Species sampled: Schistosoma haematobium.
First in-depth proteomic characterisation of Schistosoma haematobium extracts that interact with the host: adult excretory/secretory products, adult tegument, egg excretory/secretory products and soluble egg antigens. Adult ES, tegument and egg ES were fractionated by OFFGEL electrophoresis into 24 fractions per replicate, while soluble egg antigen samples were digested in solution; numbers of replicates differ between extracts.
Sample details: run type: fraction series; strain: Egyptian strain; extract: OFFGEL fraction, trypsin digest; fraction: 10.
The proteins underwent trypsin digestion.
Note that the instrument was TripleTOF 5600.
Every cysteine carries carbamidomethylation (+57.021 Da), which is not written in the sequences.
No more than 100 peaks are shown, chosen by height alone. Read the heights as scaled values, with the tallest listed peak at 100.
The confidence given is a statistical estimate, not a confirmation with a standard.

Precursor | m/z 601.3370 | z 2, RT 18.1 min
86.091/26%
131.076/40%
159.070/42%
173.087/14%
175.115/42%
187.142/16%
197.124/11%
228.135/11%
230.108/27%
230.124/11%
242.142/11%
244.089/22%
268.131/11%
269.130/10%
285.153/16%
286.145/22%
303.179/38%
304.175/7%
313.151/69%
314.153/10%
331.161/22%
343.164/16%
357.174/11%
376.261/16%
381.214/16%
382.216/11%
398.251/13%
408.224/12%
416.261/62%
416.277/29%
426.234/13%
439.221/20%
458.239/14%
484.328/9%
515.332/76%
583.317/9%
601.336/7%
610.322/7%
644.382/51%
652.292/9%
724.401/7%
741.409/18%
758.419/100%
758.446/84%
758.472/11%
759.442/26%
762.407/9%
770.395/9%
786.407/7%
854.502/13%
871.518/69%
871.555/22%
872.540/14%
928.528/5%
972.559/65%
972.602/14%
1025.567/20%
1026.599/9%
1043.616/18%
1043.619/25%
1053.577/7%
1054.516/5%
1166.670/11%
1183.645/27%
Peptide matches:
  SAATLNEVIQR, very strong, 99%
Precursor error: +11.0 ppm
Bonds covered: 7 of 10
Precursor neutral mass: 1200.659 Da
Matched peaks: 303.179 is y2+; 313.151 is b4-H2O+; 314.153 is b4-H2O+ isotope; 331.161 is b4+; 343.164 is internal NEV; 398.251 is y3-H2O+; 416.261 is y3+; 426.234 is b5-H2O+; 515.332 is y4+; 601.336 is prec++; 644.382 is y5+; 758.419 is y6+; 786.407 is b8+; 871.518 is y7+; 972.559 is y8+; 1025.567 is y9-H2O+